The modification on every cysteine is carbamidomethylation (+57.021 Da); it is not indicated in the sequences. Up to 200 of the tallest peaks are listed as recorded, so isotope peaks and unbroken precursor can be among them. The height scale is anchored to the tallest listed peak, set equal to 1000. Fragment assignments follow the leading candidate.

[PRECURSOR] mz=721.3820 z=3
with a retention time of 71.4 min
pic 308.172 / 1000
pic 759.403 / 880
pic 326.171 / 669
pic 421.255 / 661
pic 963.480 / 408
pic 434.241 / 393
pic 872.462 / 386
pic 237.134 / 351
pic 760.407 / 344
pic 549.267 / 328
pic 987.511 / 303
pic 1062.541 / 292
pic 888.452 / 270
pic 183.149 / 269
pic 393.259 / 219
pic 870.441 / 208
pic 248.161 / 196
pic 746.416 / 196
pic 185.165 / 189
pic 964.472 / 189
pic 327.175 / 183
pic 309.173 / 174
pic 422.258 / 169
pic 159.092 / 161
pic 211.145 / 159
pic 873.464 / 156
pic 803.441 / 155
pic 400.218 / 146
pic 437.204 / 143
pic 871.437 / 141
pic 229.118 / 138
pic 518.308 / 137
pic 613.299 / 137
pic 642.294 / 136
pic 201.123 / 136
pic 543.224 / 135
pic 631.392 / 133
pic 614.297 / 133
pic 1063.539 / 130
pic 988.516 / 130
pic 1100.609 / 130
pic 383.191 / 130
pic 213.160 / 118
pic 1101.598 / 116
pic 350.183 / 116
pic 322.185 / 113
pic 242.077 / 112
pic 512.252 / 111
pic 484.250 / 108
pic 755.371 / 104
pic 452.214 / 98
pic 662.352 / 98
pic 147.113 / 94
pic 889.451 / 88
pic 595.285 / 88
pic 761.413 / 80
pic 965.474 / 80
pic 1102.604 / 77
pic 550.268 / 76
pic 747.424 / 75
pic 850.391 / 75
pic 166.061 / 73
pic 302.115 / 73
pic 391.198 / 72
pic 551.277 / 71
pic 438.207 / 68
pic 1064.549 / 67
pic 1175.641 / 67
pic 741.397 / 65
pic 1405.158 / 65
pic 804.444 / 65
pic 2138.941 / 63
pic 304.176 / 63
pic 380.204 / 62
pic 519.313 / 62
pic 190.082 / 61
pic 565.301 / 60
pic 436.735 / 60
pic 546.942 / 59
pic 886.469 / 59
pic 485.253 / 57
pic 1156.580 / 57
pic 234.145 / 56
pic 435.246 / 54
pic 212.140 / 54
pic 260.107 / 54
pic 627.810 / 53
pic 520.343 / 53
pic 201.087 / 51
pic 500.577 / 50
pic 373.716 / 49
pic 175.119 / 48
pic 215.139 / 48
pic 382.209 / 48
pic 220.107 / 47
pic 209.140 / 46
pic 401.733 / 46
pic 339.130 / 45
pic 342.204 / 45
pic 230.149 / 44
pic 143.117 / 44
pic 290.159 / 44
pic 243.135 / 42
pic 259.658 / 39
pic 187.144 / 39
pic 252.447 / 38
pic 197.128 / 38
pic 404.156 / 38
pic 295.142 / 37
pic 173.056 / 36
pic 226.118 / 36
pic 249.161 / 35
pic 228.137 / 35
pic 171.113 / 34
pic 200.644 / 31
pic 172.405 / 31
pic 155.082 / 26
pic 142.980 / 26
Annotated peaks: 147.113 y1; 159.092 immonium W; 173.056 DG internal; 183.149 IP-CO internal; 185.165 VL-CO internal; 201.123 LD-CO internal; 209.140 a2; 211.145 IP internal; 213.160 VL internal; 229.118 LD internal; 230.149 y2-H2O; 237.134 b2; 248.161 y2; 249.161 y2+i; 259.658 b5²⁺; 260.107 CV internal; 290.159 b3-H2O; 302.115 DW internal; 308.172 b3; 309.173 b3+i; 322.185 HAI internal; 326.171 PLD internal; 327.175 PLD internal+i; 342.204 LVE internal; 373.716 b7²⁺; 380.204 y6²⁺; 383.191 PLDG internal; 393.259 a4; 421.255 b4; 422.258 b4+i; 434.241 y3; 435.246 y3+i; 512.252 PIDW internal; 518.308 b5; 519.313 b5+i; 543.224 PLDGC internal; 549.267 y4; 550.268 y4+i; 613.299 PIDWT internal; 631.392 b6; 642.294 PLDGCV internal; 662.352 y5; 741.397 y6-H2O; 746.416 b7; 747.424 b7+i; 759.403 y6; 760.407 y6+i; 761.413 y6+2i; 803.441 b8; 804.444 b8+i; 870.441 y7-H2O; 871.437 y7-H2O+i; 888.452 y7; 889.451 y7+i; 963.480 b9; 987.511 y8; 988.516 y8+i; 1062.541 b10; 1063.539 b10+i; 1064.549 b10+2i; 1100.609 y9
Sequence: VHAIPLDGCVLVEPIDWTK
P(correct): 99%
Mods: only the fixed ones | Theoretical neutral mass: 2161.1242 Da | Matched intensity: 73% | Backbone bonds with an ion: 17 of 18 | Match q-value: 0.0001 | Protein match: Branched-chain-amino-acid aminotransferase TOXF (MMYC01_201714, A0A175WEH8) | Location: 190-208 | Protein's organism: Madurella mycetomatis | Measured neutral mass: 2161.124 Da | Order not shown by the fragments: V1-H2

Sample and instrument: organism=Madurella mycetomatis. The sample: strain: MM55; material: mycelia; treatment: iron limitation; time: 7 days; medium: iron-deplete yeast nitrogen base with glucose and glutamine, pH 6.5; extract: SDS lysate, FASP tryptic digest. Protease used: trypsin. Acquisition details: instrument Q Exactive, fragmentation HCD.